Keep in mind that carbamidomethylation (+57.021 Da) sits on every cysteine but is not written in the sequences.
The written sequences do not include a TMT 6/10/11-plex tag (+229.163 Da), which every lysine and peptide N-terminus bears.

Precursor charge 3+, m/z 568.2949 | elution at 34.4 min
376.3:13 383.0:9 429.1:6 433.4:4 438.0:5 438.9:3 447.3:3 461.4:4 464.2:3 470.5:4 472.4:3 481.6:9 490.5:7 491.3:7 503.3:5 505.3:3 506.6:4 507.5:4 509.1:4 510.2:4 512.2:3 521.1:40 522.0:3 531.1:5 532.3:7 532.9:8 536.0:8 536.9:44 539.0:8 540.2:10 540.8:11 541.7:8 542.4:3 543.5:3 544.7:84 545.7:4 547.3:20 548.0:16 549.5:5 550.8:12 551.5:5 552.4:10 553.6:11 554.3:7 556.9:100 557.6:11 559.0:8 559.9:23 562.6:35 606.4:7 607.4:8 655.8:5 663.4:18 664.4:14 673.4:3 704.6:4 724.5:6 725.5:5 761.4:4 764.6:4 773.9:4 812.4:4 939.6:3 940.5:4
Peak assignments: {"y(1)": 376.3, "y(2)": 491.3, "y(3)": 606.4, "y(4)": 663.4, "y(5) 2+": 383.0, "b(2)": 464.2, "b(4)": 724.5, "b(6)": 939.6, "b(7) 2+": 521.1, "prec-H2O 3+": 562.6}
Sequence: AYPYSQTGDDK (0.90)
Chemical formula: C70[13C]8H117N15[15N]2O25
Calculated monoisotopic mass: 1701.8616 Da
Explained intensity: 20%
Cleavages seen: 7 of 10
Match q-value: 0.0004
Taxon: Homo sapiens
Stretches of unproven order: A1-Y2, P3-Y4, S5-Q6

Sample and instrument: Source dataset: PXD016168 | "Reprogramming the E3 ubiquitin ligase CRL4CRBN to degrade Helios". The sample was taken from Homo sapiens. Experimental condition: run type: fraction series; strain: Jurkat; material: cells; health: T-cell acute lymphoblastic leukemia cell line; time: 4 hours; tmt channels: vehicle (DMSO) x3, ALV1 1 µM, ALV2 1 µM; fraction: 9. The proteins were cleaved with trypsin. Run on Orbitrap Fusion Lumos, fragmented with CID. Fragment masses are of low resolution, good to about 0.5 m/z.